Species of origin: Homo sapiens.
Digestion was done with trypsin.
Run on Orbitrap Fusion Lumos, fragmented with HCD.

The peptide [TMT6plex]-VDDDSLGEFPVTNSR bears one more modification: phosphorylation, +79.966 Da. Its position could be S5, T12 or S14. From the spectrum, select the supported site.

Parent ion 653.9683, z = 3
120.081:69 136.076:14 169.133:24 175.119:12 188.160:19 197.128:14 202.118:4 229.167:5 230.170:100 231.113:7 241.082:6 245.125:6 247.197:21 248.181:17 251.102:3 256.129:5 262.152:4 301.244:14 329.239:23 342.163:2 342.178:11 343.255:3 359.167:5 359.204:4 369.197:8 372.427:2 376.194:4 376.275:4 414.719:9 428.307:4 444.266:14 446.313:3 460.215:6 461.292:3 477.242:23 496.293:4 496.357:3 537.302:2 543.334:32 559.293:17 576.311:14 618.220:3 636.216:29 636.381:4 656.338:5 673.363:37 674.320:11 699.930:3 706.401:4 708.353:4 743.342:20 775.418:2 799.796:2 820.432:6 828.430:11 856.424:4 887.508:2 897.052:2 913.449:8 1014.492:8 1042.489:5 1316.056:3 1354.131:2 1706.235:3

A fit to y4+ at 477.242, y5+ at 576.311 and y6+ at 673.363 is obtained with S5 and not with T12. Agreement with y4+ at 477.242, y5+ at 576.311 and y6+ at 673.363 is found for S5 but not for S14. The modification is on S5: [TMT6plex]-VDDDS[Phospho]LGEFPVTNSR.

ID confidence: 99%
Peak annotations: 175.119: y1+, 262.152: y2+, 376.194: y3+, 477.242: y4+, 576.311: y5+, 673.363: y6+, 820.432: y7+, 329.239: b1+, 444.266: b2+, 559.293: b3+, 674.320: b4+, 245.125: y2-NH3+, 359.167: y3-NH3+, 460.215: y4-NH3+, 656.338: y6-NH3+, 743.342: b5-H3PO4+, 856.424: b6-H3PO4+, 913.449: b7-H3PO4+, 1042.489: b8-H3PO4+, 301.244: a1+, 169.133: internal PV-CO, 197.128: internal PV, 120.081: imm. F, 230.170: intact tag